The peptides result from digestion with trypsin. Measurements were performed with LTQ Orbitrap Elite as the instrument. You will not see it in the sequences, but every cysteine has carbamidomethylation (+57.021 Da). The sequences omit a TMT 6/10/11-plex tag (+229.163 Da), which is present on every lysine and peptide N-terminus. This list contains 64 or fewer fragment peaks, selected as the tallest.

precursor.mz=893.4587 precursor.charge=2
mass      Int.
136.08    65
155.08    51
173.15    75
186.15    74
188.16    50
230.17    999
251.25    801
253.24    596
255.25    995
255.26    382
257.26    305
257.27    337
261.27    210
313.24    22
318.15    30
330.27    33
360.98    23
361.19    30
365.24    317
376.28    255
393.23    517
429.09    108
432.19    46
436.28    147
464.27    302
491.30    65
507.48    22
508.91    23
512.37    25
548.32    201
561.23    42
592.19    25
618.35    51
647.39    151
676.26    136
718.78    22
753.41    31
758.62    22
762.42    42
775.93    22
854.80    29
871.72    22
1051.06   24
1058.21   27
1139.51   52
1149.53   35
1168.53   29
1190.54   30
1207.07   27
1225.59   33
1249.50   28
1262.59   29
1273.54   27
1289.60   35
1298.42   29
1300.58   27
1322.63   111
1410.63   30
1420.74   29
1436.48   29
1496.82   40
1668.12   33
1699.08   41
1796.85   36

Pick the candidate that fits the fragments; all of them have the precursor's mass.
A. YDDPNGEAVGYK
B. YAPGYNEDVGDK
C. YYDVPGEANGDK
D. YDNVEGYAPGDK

The answer is YAPGYNEDVGDK, option B.

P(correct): 99%
Peak assignments:
immonium Y	136.08
intact tag	230.17
int(PGY)	318.15
a(1)	365.24
y(1)	376.28
b(1)	393.23
int(PGYN)	432.19
a(2)	436.28
b(2)	464.27
y(2)	491.30
y(3)	548.32
int(PGYNE)	561.23
b(4)	618.35
y(4)	647.39
int(PGYNED)	676.26
y(5)	762.42
b(8)	1139.51
y(9)	1225.59
y(10)	1322.63
b(11)	1410.63